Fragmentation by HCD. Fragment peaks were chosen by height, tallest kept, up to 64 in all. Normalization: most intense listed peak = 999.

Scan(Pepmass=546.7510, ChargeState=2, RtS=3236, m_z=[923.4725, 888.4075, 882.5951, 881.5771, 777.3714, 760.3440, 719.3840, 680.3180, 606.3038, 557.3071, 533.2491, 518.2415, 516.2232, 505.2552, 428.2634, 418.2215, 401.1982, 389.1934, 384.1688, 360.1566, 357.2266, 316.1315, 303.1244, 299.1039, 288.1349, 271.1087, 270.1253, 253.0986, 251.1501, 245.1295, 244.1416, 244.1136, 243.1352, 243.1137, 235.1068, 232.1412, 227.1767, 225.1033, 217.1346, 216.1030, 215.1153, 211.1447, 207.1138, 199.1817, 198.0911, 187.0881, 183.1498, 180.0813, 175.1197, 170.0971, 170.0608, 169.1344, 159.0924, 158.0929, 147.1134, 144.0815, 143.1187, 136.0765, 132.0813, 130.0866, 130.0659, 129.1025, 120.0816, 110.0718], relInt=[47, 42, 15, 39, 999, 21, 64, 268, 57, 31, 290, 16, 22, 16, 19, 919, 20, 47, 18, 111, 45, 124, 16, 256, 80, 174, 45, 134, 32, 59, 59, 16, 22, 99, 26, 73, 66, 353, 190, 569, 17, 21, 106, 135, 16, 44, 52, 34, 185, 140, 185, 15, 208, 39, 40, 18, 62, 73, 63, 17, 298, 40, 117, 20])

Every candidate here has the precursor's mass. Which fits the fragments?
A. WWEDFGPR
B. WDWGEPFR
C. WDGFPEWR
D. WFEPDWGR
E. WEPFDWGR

E, namely WEPFDWGR.

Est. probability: 0.99
What each peak is:
  777.3714 y6
  418.2215 y3
  533.2491 y4
  680.3180 y5
  159.0924 imm. W
  217.1346 int(PF-CO)
  175.1197 y1
  316.1315 b2
  120.0816 imm. F
  360.1566 int(PFD)
  288.1349 a2
  232.1412 y2
  245.1295 int(PF)
  389.1934 y6²⁺
  888.4075 y7-H2O
  158.0929 y1-NH3
  516.2232 y4-NH3
  760.3440 y6-NH3
  401.1982 y3-NH3
  215.1153 y2-NH3